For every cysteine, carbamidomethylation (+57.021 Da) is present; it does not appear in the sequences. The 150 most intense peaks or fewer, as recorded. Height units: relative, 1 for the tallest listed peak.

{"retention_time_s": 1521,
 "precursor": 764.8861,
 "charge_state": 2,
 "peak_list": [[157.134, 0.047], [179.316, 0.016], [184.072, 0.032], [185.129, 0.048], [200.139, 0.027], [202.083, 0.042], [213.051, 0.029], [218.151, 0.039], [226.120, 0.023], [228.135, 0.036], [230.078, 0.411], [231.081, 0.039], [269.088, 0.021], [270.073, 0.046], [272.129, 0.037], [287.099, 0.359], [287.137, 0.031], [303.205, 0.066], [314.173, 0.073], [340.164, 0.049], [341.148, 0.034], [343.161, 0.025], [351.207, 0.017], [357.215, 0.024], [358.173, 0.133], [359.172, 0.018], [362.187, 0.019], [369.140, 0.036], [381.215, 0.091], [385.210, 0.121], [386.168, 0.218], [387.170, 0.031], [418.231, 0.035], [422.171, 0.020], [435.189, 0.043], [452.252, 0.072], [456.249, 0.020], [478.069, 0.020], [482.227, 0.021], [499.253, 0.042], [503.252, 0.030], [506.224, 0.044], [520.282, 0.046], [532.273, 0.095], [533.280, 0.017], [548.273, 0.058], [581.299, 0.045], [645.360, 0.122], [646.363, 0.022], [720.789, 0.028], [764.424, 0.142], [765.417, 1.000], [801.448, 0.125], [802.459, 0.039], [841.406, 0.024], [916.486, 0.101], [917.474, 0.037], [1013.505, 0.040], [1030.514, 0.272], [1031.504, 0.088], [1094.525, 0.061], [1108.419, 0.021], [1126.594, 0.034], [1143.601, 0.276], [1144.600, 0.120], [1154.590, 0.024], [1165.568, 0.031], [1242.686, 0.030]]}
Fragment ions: y3 at 303.21, y4 at 418.23, y5 at 532.27, y6 at 645.36, y8 at 801.45, y9 at 916.49, y10 at 1030.51, y11 at 1143.60, y12 at 1242.69, b2 at 230.08, b3 at 287.10, b4 at 386.17, b5 at 499.25, y10-NH3 at 1013.51, b2-NH3 at 213.05, b3-H2O at 269.09, b3-NH3 at 270.07, b4-NH3 at 369.14, b5-NH3 at 482.23, b11-NH3 at 1094.53, a2 at 202.08, a4 at 358.17, int(IN-CO) at 200.14, int(IN) at 228.14, int(IND) at 343.16, int(DGVI) at 385.21, b2 isotope at 231.08, b4 isotope at 387.17, y5 isotope at 533.28, y6 isotope at 646.36, y11 isotope at 1144.60
Peptide call: NDGVINDGVINDGVK - 99%
Modified residues: none
Molecular formula: C63H105N19O25
Calculated monoisotopic mass: 1527.7529 Da
Cleavages seen: 10 of 14
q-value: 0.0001
Neutral mass: 1527.758 Da
Residues the ladder does not order: N1-D2, G8-V9, G13-K15

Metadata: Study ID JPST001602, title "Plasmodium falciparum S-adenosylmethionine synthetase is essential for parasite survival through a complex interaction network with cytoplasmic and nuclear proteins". Conditions of this sample: organism: Plasmodium falciparum; strain: NF54; extract: streptavidin pull-down of biotinylated proteins; method: nanoLC-MS/MS Orbitrap Exploris 480 DDA positive mode. Proteins were proteolysed with trypsin. These are HCD spectra.